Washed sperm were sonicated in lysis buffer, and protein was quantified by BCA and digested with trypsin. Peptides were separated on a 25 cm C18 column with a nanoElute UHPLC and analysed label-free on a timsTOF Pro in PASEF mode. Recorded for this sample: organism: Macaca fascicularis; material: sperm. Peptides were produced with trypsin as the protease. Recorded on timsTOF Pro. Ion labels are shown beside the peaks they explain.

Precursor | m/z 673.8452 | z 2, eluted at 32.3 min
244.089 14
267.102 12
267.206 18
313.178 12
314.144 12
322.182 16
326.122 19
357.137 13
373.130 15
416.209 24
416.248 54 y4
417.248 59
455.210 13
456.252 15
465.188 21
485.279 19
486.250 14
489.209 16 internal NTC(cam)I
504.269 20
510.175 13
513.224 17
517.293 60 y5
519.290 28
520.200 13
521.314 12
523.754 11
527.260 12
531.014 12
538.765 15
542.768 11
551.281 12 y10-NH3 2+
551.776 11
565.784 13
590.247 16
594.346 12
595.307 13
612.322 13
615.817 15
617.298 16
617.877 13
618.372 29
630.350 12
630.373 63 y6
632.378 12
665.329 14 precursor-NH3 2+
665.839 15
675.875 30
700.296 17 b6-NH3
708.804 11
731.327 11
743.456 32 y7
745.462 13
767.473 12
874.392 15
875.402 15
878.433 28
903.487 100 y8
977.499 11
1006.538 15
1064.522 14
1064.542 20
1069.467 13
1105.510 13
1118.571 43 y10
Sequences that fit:
  VENTC(cam)IITPTAK (very high)
PTMs: carbamidomethylation on C5; Molecular formula: C57H99N15O20S; Calculated monoisotopic mass: 1345.6912 Da; Error: -11.4 ppm; Intensity explained: 32%; Bonds covered: 6 of 11; Neutral mass: 1345.676 Da; Peptide ends: one end was not made by the enzyme